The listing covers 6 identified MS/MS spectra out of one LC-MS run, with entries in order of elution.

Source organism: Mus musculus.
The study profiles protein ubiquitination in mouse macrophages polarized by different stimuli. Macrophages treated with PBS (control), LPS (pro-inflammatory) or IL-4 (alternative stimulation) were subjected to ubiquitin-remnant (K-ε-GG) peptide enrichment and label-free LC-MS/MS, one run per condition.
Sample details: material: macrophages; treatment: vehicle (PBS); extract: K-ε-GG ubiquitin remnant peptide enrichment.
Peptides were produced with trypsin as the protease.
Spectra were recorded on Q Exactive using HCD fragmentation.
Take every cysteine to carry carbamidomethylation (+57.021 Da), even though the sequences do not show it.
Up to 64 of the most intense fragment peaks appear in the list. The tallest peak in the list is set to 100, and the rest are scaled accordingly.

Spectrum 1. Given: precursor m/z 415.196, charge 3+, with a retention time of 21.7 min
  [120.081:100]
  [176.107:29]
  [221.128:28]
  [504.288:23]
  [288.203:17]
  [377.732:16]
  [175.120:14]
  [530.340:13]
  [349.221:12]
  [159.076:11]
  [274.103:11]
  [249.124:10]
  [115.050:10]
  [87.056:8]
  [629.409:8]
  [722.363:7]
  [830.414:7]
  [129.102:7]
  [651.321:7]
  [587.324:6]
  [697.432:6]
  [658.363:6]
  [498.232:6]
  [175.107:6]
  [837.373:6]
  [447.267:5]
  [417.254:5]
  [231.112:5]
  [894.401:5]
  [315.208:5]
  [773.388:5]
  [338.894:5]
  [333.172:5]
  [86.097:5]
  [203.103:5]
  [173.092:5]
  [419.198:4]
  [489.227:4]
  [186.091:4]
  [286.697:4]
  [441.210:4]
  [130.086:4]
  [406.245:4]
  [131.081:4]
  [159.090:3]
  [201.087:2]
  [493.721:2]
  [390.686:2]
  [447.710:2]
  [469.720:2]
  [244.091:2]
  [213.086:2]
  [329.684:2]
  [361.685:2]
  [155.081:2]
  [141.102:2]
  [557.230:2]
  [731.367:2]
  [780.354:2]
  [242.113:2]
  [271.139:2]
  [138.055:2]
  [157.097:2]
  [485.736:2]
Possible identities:
* FTTGDAM(ox)SK(gg)R: 0.99
Fragment assignments: 175.12 [y1], 417.25 [y2], 504.29 [y3], 651.32 [y4], 722.36 [y5], 361.69 [y5 2+], 837.37 [y6], 419.20 [y6 2+], 894.40 [y7], 447.71 [y7 2+], 498.23 [y8 2+], 249.12 [b2], 587.32 [y4-CH4SO], 658.36 [y5-CH4SO], 329.68 [y5-CH4SO 2+], 773.39 [y6-CH4SO], 830.41 [y7-CH4SO], 489.23 [y8-H2O 2+], 231.11 [b2-H2O], 221.13 [a2], 131.08 [internal TG-CO], 159.08 [internal TG], 175.11 [internal TT-CO], 203.10 [internal TT], 244.09 [internal GDA], 274.10 [internal TGD], 120.08 [imm F]

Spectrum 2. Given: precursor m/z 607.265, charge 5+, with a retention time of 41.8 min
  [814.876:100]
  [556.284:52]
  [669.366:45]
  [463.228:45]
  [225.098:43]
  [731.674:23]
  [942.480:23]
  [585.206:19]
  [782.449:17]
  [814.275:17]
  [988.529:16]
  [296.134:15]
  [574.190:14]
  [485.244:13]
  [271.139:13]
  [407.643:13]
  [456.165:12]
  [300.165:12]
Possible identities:
* SHACENDQYGK(gg)PGGCSDICLLANSHK: 0.90
Fragment assignments: 485.24 [y4], 556.28 [y5], 669.37 [y6], 782.45 [y7], 942.48 [y8], 814.88 [y15 2+], 225.10 [b2], 296.13 [b3], 456.17 [b4], 585.21 [b5], 814.28 [b7], 407.64 [b7 2+], 463.23 [y8-NH3 2+], 300.17 [internal GK(gg)], 574.19 [internal PGGCSD]

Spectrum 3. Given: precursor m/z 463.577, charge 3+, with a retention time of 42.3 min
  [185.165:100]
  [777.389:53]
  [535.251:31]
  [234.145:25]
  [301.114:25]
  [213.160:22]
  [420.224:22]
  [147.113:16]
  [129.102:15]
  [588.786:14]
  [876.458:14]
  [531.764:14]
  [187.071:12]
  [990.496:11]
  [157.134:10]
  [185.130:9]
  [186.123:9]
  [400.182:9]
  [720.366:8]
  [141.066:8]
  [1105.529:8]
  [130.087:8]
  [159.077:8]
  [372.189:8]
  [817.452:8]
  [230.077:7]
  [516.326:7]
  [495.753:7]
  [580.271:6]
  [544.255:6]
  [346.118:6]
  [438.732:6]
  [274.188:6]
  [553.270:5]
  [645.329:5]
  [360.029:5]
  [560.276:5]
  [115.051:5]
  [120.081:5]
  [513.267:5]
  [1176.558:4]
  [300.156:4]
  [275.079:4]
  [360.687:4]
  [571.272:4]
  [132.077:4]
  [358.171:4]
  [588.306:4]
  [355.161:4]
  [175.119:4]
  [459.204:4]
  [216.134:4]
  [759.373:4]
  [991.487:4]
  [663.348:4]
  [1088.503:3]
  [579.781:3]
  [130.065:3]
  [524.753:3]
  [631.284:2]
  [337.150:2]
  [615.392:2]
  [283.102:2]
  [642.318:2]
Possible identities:
* VIADNVK(gg)DWSK: 0.99
Fragment assignments: 147.11 [y1], 234.15 [y2], 420.22 [y3], 535.25 [y4], 777.39 [y5], 876.46 [y6], 438.73 [y6 2+], 990.50 [y7], 495.75 [y7 2+], 1105.53 [y8], 553.27 [y8 2+], 1176.56 [y9], 588.79 [y9 2+], 645.33 [y10 2+], 213.16 [b2], 513.27 [b5], 129.10 [y1-H2O], 130.09 [y1-NH3], 216.13 [y2-H2O], 759.37 [y5-H2O], 1088.50 [y8-NH3], 579.78 [y9-H2O 2+], 580.27 [y9-NH3 2+], 185.17 [a2], 157.13 [internal IA-CO], 159.08 [internal AD-CO], 185.13 [internal IA], 187.07 [internal AD], 230.08 [internal DN], 300.16 [internal IAD], 301.11 [internal ADN], 358.17 [internal K(gg)D], 400.18 [internal ADNV], 544.26 [internal K(gg)DW], 631.28 [internal K(gg)DWS]

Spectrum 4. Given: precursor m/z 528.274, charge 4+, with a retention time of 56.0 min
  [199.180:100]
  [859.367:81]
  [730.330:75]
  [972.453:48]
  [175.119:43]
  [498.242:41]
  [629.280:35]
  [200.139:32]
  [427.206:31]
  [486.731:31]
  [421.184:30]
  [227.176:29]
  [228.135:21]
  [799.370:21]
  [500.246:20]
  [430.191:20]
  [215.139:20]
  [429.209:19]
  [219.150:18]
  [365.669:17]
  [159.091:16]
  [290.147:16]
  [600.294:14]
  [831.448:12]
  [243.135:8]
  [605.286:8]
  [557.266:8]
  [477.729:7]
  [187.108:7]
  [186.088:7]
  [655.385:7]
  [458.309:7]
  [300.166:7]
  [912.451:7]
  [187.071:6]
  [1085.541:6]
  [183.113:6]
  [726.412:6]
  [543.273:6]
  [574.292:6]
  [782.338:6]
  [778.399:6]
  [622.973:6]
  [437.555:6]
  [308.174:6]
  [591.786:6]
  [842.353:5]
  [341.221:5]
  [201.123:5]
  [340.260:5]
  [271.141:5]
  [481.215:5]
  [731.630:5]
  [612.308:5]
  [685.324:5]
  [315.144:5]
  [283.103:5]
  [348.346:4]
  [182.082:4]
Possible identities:
* LIK(gg)GEAGQNLLETMAHDR: 0.99
Fragment assignments: 175.12 [y1], 290.15 [y2], 427.21 [y3], 498.24 [y4], 629.28 [y5], 315.14 [y5 2+], 730.33 [y6], 365.67 [y6 2+], 859.37 [y7], 430.19 [y7 2+], 972.45 [y8], 486.73 [y8 2+], 1085.54 [y9], 543.27 [y9 2+], 600.29 [y10 2+], 227.18 [b2], 655.39 [b5], 726.41 [b6], 481.22 [y4-NH3], 842.35 [y7-NH3], 421.18 [y7-H2O 2+], 477.73 [y8-H2O 2+], 591.79 [y10-NH3 2+], 199.18 [a2], 186.09 [internal GQ], 187.07 [internal GE], 200.14 [internal NL-CO], 215.14 [internal LE-CO], 228.14 [internal NL], 243.14 [internal LE], 300.17 [internal K(gg)G], 429.21 [internal K(gg)GE], 500.25 [internal K(gg)GEA]

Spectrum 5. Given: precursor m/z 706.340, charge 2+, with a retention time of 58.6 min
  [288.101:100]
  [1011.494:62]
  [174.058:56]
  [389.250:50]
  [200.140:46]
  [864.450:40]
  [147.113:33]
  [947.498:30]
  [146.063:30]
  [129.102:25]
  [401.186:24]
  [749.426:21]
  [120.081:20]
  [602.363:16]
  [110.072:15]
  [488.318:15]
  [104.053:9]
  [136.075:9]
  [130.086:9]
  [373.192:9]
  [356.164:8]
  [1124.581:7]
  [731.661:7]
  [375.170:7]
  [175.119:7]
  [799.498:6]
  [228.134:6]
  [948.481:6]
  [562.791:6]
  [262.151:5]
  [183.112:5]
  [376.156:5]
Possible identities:
* (ac)-MNIM(ox)DFNVK(gg)K: 0.99
Fragment assignments: 147.11 [y1], 389.25 [y2], 488.32 [y3], 602.36 [y4], 749.43 [y5], 864.45 [y6], 1011.49 [y7], 1124.58 [y8], 562.79 [y8 2+], 174.06 [b1], 288.10 [b2], 401.19 [b3], 129.10 [y1-H2O], 130.09 [y1-NH3], 947.50 [y7-CH4SO], 146.06 [a1], 373.19 [a3], 200.14 [internal NI-CO], 228.13 [internal NI], 375.17 [internal NIM(ox)], 376.16 [internal IM(ox)D], 104.05 [imm M], 120.08 [imm F]

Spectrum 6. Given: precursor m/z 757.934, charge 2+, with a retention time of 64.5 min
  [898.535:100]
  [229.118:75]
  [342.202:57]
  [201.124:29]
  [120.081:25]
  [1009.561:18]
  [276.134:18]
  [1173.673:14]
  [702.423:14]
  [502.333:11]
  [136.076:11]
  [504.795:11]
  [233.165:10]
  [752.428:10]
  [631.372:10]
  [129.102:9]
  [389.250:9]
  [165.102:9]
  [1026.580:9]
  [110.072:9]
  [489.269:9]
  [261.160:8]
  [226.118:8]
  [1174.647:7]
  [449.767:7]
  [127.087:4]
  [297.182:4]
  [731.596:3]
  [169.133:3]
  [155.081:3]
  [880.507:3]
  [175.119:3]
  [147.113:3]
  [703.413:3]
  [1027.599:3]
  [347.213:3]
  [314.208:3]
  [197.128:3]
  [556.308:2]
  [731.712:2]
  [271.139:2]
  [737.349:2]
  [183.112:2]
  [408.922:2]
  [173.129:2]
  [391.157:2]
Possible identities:
* DLLFQPVAELK(gg)K: 0.98
Fragment assignments: 147.11 [y1], 389.25 [y2], 502.33 [y3], 631.37 [y4], 702.42 [y5], 898.54 [y7], 449.77 [y7 2+], 1026.58 [y8], 1173.67 [y9], 229.12 [b2], 342.20 [b3], 489.27 [b4], 129.10 [y1-H2O], 1009.56 [y8-NH3], 504.80 [y8-H2O 2+], 201.12 [a2], 314.21 [a3], 169.13 [internal PV-CO], 197.13 [internal PV], 226.12 [internal QP], 233.17 [internal LF-CO], 261.16 [internal LF], 276.13 [internal FQ], 556.31 [internal AELK(gg)], 752.43 [internal PVAELK(gg)], 120.08 [imm F]